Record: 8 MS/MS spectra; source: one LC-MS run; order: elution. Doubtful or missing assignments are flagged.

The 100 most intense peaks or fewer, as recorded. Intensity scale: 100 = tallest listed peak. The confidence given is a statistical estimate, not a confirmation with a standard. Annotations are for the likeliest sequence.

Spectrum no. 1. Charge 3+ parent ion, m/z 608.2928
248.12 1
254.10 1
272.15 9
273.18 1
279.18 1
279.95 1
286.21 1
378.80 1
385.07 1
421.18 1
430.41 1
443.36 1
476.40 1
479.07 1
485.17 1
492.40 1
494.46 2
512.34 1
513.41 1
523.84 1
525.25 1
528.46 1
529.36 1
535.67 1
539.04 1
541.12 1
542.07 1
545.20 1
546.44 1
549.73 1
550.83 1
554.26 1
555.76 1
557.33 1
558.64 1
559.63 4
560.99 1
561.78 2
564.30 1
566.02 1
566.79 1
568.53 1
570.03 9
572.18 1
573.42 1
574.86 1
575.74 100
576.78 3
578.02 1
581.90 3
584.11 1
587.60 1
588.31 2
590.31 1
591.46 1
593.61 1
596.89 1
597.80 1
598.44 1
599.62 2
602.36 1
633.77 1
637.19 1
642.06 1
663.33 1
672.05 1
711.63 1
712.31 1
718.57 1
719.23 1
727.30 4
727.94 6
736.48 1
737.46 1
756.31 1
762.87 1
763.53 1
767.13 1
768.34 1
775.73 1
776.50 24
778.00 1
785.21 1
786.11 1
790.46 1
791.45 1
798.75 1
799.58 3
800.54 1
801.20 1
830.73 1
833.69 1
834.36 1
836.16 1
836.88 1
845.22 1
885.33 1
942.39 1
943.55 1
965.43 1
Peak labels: y2 = 272.15; b11²⁺ = 776.50; b11-H3PO4²⁺ = 727.30; p-H3PO4³⁺ = 575.74
Peptide candidates:
* [TMT6plex]-RGS[Phospho]PEEATEREPR (confidence 85%)
* [TMT6plex]-RGSPEEAT[Phospho]EREPR (confidence 5%)
The doubt is over which residue is modified.
Chemical formula: C68[13C]4H121N23[15N]O29P
Precursor error: -0.4 ppm
Backbone bonds with an ion: 1 of 12
Taxon: Mus musculus

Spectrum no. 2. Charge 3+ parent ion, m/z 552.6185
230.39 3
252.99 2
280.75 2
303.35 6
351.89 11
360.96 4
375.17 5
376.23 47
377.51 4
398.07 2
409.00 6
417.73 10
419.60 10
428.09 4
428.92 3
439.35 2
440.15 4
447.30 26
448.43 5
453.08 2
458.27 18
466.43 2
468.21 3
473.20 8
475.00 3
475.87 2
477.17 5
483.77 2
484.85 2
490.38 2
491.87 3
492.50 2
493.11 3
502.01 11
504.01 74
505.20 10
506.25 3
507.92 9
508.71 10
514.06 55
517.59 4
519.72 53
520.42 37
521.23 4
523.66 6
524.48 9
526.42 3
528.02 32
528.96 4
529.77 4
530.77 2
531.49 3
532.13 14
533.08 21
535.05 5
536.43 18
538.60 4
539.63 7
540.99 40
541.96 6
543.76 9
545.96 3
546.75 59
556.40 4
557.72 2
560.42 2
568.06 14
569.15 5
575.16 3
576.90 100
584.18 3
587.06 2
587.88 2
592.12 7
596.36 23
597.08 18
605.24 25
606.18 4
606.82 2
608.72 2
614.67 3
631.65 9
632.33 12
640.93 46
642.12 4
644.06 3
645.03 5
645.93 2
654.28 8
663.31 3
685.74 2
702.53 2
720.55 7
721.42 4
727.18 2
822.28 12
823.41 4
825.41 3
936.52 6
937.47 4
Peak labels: y1 = 376.23; y2 = 447.30; y3 = 504.01; y4 = 605.24; y6²⁺ = 417.73; y8²⁺ = 502.01; b4 = 654.28; b6 = 822.28; b9²⁺ = 576.90; b11²⁺ = 640.93; y9-H3PO4²⁺ = 536.43; b7-H3PO4²⁺ = 419.60; b9-H3PO4²⁺ = 528.02; b10-H2O²⁺ = 596.36; b11-H2O²⁺ = 631.65; p-H3PO4³⁺ = 519.72; p-H2O³⁺ = 546.75; y2 13C = 448.43; y3 13C = 505.20; y4 13C = 606.18; b6 13C = 823.41
Peptide candidates:
* [TMT6plex]-SGLS[Phospho]PANDTGAK[TMT6plex] (confidence 95%)
Chemical formula: C61[13C]8H117N16[15N]2O26P
Precursor error: +0.2 ppm
Backbone bonds with an ion: 6 of 11
Taxon: Mus musculus

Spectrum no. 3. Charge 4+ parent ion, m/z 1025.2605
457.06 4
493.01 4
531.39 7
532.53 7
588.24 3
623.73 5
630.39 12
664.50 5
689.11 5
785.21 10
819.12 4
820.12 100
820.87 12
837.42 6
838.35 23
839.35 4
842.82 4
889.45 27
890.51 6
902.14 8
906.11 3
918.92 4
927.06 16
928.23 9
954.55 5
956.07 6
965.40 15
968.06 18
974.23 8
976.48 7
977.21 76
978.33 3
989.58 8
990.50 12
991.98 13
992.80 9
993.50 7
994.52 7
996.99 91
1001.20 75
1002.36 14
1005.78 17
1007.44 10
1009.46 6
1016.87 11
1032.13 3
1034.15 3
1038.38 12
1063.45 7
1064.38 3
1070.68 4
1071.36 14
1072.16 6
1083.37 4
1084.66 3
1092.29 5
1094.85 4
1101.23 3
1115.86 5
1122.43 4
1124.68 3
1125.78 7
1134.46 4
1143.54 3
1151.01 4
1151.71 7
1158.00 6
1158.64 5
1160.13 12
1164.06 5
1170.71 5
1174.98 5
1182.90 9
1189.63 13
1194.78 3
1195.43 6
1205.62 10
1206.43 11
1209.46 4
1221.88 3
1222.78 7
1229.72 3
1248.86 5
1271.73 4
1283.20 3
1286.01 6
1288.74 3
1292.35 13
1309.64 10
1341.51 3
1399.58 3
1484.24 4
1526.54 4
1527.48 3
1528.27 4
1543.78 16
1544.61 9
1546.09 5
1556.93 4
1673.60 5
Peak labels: y6 = 889.45; y13²⁺ = 902.14; y17³⁺ = 820.12; y21³⁺ = 965.40; b4 = 588.24; b9 = 1063.45; b10 = 1134.46; b11 = 1205.62; b15-H3PO4 = 1543.78; b16-H3PO4²⁺ = 820.87; b20-H3PO4²⁺ = 1164.06; p-H3PO4⁴⁺ = 1001.20; y6 13C = 890.51; b9 13C = 1064.38; b15-H3PO4 13C = 1544.61
Peptide candidates:
* [TMT6plex]-EGDGSATTDAAPATS[Phospho]PK[TMT6plex]AEEPSK[TMT6plex]AGDAPSEEK[TMT6plex] (confidence 70%)
* [TMT6plex]-EGDGSATTDAAPAT[Phospho]SPK[TMT6plex]AEEPSK[TMT6plex]AGDAPSEEK[TMT6plex] (confidence 15%)
The doubt is over which residue is modified.
Taxon: Mus musculus

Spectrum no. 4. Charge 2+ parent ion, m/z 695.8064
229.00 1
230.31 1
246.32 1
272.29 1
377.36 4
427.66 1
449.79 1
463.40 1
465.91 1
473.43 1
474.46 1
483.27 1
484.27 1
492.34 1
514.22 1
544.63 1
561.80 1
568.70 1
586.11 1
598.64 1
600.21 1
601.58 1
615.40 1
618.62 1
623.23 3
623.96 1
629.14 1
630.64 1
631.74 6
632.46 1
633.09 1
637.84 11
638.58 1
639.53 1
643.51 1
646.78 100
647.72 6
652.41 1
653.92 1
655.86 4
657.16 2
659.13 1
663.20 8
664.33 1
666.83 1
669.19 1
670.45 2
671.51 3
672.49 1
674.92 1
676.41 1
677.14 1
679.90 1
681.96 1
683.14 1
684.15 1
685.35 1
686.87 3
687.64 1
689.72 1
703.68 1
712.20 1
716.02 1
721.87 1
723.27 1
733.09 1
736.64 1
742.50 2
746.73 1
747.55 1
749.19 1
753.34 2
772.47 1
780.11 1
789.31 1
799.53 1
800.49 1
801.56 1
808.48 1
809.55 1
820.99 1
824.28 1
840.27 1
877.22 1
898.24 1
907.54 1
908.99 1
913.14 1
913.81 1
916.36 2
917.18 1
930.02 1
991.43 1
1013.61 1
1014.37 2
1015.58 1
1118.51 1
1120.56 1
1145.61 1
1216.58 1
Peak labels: y3 = 377.36; y5 = 623.23; b5-H3PO4 = 670.45; p-H3PO4²⁺ = 646.78; p-H2O²⁺ = 686.87
Peptide candidates:
* [TMT6plex]-GLNSS[Phospho]MDMAR (confidence 30%)
* [TMT6plex]-GLNS[Phospho]SMDMAR (confidence 30%)
The doubt is over which residue is modified.

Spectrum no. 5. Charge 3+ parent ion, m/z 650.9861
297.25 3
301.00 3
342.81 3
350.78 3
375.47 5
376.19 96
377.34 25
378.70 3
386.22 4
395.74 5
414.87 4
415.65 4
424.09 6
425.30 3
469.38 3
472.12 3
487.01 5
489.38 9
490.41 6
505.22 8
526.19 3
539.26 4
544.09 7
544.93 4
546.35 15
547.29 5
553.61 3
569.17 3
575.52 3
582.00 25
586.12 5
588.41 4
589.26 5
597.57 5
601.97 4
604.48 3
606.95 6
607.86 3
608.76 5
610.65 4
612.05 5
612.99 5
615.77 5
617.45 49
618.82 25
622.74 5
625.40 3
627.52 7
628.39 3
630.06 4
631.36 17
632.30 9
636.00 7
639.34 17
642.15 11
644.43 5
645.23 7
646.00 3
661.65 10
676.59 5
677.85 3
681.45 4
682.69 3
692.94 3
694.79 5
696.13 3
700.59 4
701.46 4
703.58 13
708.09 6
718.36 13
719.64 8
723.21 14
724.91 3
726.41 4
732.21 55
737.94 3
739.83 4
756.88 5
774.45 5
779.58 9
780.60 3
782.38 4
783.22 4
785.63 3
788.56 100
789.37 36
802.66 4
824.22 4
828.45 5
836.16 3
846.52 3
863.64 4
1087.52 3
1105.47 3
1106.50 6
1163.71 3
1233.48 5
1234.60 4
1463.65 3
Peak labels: y1 = 376.19; y2 = 489.38; y3 = 546.35; y5 = 718.36; y7 = 846.52; y8²⁺ = 505.22; y11²⁺ = 677.85; b7 = 1105.47; b8²⁺ = 582.00; b9 = 1233.48; b9²⁺ = 617.45; b11²⁺ = 703.58; b12²⁺ = 732.21; b13²⁺ = 788.56; b2-H3PO4 = 386.22; b13-H2O²⁺ = 779.58; b12-H2O²⁺ or b12-NH3²⁺ = 723.21; p-H3PO4³⁺ = 618.82; y1 13C = 377.34; y3 13C = 547.29; b9 13C = 1234.60
Peptide candidates:
* [TMT6plex]-SS[Phospho]LEDTYGAGDGLK[TMT6plex] (confidence 60%)
* [TMT6plex]-S[Phospho]SLEDTYGAGDGLK[TMT6plex] (confidence 35%)
The doubt is over which residue is modified.
Taxon: Mus musculus

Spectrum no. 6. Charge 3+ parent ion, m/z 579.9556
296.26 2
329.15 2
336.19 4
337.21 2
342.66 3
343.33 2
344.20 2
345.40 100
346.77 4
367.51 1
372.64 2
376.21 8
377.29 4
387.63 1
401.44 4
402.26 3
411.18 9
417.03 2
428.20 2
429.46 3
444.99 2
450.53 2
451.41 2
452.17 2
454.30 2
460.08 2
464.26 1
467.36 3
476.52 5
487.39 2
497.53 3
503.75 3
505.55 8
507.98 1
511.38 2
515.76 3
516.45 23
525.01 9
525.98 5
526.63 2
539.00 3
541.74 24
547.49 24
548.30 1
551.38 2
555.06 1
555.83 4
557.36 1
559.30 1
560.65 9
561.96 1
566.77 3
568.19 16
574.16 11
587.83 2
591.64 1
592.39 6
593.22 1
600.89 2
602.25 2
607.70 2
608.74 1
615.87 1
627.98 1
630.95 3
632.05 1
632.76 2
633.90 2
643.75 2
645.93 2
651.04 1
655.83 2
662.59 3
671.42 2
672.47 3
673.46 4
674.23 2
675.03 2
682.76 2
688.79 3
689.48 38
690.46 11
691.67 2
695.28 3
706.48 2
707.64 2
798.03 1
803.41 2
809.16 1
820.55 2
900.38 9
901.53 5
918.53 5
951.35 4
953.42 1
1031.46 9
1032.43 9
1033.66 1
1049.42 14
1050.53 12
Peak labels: y1 = 376.21; y2 = 505.55; y3 = 592.39; y4 = 689.48; y4²⁺ = 345.40; b6 = 918.53; b7 = 1049.42; y4-NH3 = 672.47; b6-H2O = 900.38; b7-H2O = 1031.46; b7-H3PO4²⁺ = 476.52; b7-H2O²⁺ = 516.45; b8-H3PO4²⁺ = 525.01; b9-H3PO4²⁺ = 568.19; y5²⁺ or b6-H3PO4²⁺ = 411.18; p-H3PO4³⁺ = 547.49; y3 13C = 593.22; y4 13C = 690.46; b6-H2O 13C = 901.53
Peptide candidates:
* [TMT6plex]-TVS[Phospho]FSSMPSEK[TMT6plex] (confidence 60%)
* [TMT6plex]-T[Phospho]VSFSSMPSEK[TMT6plex] (confidence 30%)
* [TMT6plex]-TVSFS[Phospho]SMPSEK[TMT6plex] (confidence 10%)
The doubt is over which residue is modified.
Taxon: Mus musculus

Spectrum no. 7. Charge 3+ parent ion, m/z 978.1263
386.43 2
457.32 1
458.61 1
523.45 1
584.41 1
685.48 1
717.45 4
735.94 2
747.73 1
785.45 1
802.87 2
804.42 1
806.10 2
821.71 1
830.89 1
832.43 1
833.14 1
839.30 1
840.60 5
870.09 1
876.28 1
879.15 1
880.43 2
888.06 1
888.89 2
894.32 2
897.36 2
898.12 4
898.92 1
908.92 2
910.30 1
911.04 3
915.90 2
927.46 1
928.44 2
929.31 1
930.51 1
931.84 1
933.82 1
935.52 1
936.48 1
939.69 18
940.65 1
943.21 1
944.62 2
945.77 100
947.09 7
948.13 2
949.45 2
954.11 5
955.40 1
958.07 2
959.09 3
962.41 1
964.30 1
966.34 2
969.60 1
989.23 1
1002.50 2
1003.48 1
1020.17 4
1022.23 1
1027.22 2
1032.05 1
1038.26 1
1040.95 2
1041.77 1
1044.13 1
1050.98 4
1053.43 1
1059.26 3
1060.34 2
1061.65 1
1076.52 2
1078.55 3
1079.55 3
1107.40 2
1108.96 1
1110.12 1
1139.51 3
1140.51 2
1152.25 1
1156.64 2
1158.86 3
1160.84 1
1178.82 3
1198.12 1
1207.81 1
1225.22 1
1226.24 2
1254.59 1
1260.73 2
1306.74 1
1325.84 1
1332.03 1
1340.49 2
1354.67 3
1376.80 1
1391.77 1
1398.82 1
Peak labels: y4 = 717.45; y7 = 1078.55; y16²⁺ = 1027.22; y17²⁺ = 1076.52; b5 = 880.43; b8 = 1139.51; b16²⁺ = 1050.98; b9-H3PO4 = 1156.64; b17-H3PO4²⁺ = 1059.26; a6 = 939.69; p-H3PO4³⁺ = 945.77; b8 13C = 1140.51
Peptide candidates:
* [TMT6plex]-RES[Phospho]VVSGDDRAEEDMDDVLEK[TMT6plex] (confidence 95%)
Chemical formula: C111[13C]8H197N30[15N]2O49PS
Precursor error: -0.1 ppm
Backbone bonds with an ion: 6 of 20
Taxon: Mus musculus

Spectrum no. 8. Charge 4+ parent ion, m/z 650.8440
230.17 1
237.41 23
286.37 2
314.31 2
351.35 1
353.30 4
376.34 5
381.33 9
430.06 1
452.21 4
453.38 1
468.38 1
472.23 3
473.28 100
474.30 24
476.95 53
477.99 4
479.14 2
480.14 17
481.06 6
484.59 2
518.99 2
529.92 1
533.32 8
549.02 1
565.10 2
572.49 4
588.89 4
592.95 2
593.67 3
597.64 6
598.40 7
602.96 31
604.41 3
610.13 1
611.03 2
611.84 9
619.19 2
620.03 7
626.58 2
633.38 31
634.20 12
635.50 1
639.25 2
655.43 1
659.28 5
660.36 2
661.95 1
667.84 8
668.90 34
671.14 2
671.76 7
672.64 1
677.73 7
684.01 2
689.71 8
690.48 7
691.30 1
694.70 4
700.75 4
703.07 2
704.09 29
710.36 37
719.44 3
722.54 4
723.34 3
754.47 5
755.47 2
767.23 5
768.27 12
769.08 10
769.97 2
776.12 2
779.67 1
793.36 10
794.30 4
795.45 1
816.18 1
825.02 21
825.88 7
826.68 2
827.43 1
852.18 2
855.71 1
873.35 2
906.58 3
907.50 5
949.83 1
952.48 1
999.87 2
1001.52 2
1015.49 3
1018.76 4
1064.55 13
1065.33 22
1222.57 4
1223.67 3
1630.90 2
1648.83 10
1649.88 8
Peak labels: y1 = 376.34; y3 = 572.49; y6²⁺ = 476.95; y7²⁺ = 533.32; y9²⁺ = 633.38; b8 = 1222.57; b8²⁺ = 611.84; b10²⁺ = 704.09; b11²⁺ = 768.27; b12 = 1648.83; b12²⁺ = 825.02; b5-H3PO4 = 754.47; b9-H2O²⁺ = 659.28; b11-H3PO4²⁺ = 719.44; b12-H3PO4²⁺ = 776.12; y2²⁺ or b2²⁺ = 237.41; y2 or b2 = 473.28; y16²⁺ or b16²⁺ = 1064.55; b5-H3PO4 13C = 755.47; b8 13C = 1223.67; b12 13C = 1649.88
Peptide candidates:
* [TMT6plex]-NEPTT[Phospho]PSWLAEIPPWVPK[TMT6plex] (confidence 70%)
* [TMT6plex]-NEPTTPS[Phospho]WLAEIPPWVPK[TMT6plex] (confidence 25%)
* [TMT6plex]-NEPT[Phospho]TPSWLAEIPPWVPK[TMT6plex] (confidence 5%)
The doubt is over which residue is modified.
Taxon: Mus musculus

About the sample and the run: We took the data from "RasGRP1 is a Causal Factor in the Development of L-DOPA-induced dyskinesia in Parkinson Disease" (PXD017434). organism=Mus musculus. Sample details: material: striatum; treatment: L-DOPA; extract: phosphopeptide enrichment (Fe-NTA). Protease: trypsin. Precursors were fragmented using CID; instrument: Orbitrap Fusion. Fragment masses are of low resolution, good to about 0.5 m/z.